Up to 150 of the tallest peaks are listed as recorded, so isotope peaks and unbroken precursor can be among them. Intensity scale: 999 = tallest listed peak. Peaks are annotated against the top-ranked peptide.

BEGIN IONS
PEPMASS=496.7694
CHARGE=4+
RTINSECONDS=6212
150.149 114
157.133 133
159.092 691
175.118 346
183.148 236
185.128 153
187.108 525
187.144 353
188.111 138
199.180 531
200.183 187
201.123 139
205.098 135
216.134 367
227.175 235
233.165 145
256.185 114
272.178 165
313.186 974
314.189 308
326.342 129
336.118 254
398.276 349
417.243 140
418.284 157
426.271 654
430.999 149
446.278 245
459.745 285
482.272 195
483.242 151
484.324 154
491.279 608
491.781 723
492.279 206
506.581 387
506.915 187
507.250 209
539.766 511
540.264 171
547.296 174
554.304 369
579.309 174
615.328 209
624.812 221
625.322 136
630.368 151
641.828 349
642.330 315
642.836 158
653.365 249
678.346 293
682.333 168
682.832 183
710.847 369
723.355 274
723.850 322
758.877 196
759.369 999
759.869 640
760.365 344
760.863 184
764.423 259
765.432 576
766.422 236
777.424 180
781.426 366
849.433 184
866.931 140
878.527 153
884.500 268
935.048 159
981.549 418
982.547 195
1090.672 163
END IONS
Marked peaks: 884.500 y7, 981.549 y8, 491.279 y8++, 641.828 y11++, 723.355 y12++, 185.128 b2, 313.186 b3, 426.271 b4, 482.272 y8-H2O++, 157.133 a2, 398.276 a4, 336.118 internal-YGD, 314.189 b3 13C, 491.781 y8++ 13C, 492.279 y8++ 13C2, 642.330 y11++ 13C, 642.836 y11++ 13C2, 982.547 y8 13C
Putative peptide: LAQLIYGDEPPDKIFHK, probability 0.99
Chemical formula: C93H142N22O26
Monoisotopic mass: 1983.0466 Da
Share of listed intensity explained: 30%
Protein match: Putative arsenical pump-driving ATPase 1 (arsA1, O66908)
Protein positions: 307-323
Taxon: Aquifex aeolicus
Measured neutral mass: 1983.048 Da
Order not fixed by the main ion series: L1-A2, G7-E9, P11-K17

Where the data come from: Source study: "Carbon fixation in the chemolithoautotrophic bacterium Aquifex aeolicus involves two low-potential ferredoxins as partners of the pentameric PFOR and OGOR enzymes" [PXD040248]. The sample material stems from Aquifex aeolicus. Protease for the digest: trypsin. The fragmentation method was HCD, and the measurements were made on Q Exactive.